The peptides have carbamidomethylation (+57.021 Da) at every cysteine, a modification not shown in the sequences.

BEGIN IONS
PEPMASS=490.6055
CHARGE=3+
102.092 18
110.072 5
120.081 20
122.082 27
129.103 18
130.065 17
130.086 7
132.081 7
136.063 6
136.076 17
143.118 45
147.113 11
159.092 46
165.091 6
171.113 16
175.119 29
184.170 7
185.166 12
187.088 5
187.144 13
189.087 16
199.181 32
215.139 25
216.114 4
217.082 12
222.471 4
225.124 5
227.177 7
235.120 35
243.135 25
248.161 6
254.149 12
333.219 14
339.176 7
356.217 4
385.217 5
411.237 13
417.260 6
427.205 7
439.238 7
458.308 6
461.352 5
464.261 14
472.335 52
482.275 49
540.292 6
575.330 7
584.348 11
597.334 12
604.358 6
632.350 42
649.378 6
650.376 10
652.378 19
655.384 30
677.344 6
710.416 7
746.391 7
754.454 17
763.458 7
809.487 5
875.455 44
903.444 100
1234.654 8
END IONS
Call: RFIASGWGIPHTK (confidence 99%)
PTMs: none | Error: +0.5 ppm | Explained intensity: 30% | Bonds covered: 9 of 12 | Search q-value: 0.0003 | Protein: NmrA-like domain-containing protein (BJF96_g10301, A0AA44W7I1) | Neutral mass: 1468.795 Da | Order taken from the database: R1-I3, A4-S5
Annotation: [(110.072, "imm(H)"), (120.081, "imm(F)"), (129.103, "y1-H2O"), (130.086, "y1-NH3"), (147.113, "y1"), (159.092, "imm(W)"), (248.161, "y2"), (385.217, "y3"), (417.260, "b3"), (439.238, "y8-H2O 2+"), (464.261, "y4-H2O"), (482.275, "y4"), (575.330, "b5"), (604.358, "a6"), (632.350, "b6"), (652.378, "y6"), (875.455, "b8")]

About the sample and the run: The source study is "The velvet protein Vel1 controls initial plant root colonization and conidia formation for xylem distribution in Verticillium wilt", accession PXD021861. The biological source of the sample is Verticillium dahliae JR2. The sample: strain: JR2; material: mycelium; medium: potato dextrose medium; time: 72 h growth; extract: GFP-Trap affinity pull-down. Protease for the digest: trypsin. The instrument was Q Exactive HF. Processing: isotope clusters collapsed and converted to charge 1; other peaks left as measured.